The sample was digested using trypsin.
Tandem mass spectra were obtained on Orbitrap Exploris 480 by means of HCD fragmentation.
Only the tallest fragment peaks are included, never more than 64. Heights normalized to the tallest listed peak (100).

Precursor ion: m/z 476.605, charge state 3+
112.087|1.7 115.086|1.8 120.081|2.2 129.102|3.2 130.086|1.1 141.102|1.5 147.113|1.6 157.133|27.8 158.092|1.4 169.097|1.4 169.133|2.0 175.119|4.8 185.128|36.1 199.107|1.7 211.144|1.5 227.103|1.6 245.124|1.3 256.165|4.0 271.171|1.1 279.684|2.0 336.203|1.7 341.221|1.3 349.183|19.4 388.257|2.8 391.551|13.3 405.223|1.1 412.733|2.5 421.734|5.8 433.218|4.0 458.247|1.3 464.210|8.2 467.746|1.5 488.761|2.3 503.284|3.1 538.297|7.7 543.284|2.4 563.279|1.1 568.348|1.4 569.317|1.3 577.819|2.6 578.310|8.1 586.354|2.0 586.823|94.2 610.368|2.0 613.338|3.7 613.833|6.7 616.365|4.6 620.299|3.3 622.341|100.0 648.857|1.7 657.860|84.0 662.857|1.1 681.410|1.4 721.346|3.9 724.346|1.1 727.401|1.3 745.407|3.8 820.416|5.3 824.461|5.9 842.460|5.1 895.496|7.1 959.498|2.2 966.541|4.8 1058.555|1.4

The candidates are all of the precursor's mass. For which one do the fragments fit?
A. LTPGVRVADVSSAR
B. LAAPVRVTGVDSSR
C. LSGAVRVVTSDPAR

Choice B, LAAPVRVTGVDSSR.

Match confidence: very strong, 99%
Ions assigned: y1 +R = 175.119; y3 +SS = 349.183; y4 +D = 464.210; y5 +V = 563.279; y6 +G = 620.299; y7 +T = 721.346; y8 +V = 820.416; y9++ +R = 488.761; y10++ +V = 538.297; y11++ +P = 586.823; y11+++ = 391.551; y12++ +A = 622.341; y13++ +A = 657.860; b2 +LA = 185.128; b3 +A = 256.165; y1-NH3 = 158.092; y2-NH3 = 245.124; y9-NH3 = 959.498; y10-NH3 = 1058.555; y11-H2O++ = 577.819; y11-NH3++ = 578.310; y12-H2O++ = 613.338; y12-NH3++ = 613.833; y13-H2O++ = 648.857; a2 = 157.133; int. AP-CO = 141.102; int. AP = 169.097; int. PVRVTG = 610.368; imm. R-NH3 = 112.087